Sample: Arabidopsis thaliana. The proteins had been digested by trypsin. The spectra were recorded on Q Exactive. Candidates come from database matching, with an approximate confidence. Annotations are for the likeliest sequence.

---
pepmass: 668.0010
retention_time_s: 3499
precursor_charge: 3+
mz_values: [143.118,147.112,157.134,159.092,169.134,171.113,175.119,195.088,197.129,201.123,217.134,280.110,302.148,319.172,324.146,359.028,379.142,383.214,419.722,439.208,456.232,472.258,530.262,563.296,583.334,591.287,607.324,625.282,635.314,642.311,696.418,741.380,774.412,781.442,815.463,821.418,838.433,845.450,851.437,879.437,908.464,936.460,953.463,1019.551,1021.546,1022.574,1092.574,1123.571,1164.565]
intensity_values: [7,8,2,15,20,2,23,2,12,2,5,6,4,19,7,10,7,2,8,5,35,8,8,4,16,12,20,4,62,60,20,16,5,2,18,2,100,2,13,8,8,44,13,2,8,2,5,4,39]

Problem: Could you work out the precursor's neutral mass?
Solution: Computed: 2000.981 Da. Method: (m/z − 1.00728) × 3.

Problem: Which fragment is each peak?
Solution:
  175.119 y1 +R
  319.172 y3 +GS
  456.232 y4 +H
  642.311 y5 +W
  741.380 y6 +V
  838.433 y7 +P
  419.722 y7 2+
  953.463 y8 +D
  1123.571 y10 +GL
  472.258 b4
  635.314 b5 +Y
  879.437 b7 +PF
  936.460 b8 +G
  1164.565 b10 +LD
  302.148 y3-NH3
  439.208 y4-NH3
  625.282 y5-NH3
  607.324 a5
  851.437 a7
  908.464 a8
  143.118 int. GL-CO
  169.134 int. PV-CO
  171.113 int. GL
  195.088 int. HG
  197.129 int. PV
  324.146 int. WH
  530.262 int. PFGLD
  159.092 imm. W

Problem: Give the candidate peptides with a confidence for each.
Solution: VRDTYPFGLDPVWHGSR
How sure: 99%

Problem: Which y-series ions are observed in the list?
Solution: y1, y3, y4, y5, y6, y7, y8 and y10.

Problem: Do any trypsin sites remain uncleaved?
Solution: 1 missed, following R2.

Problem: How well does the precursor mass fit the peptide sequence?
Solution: Expected m/z 668.0025; deviation -2.3 ppm.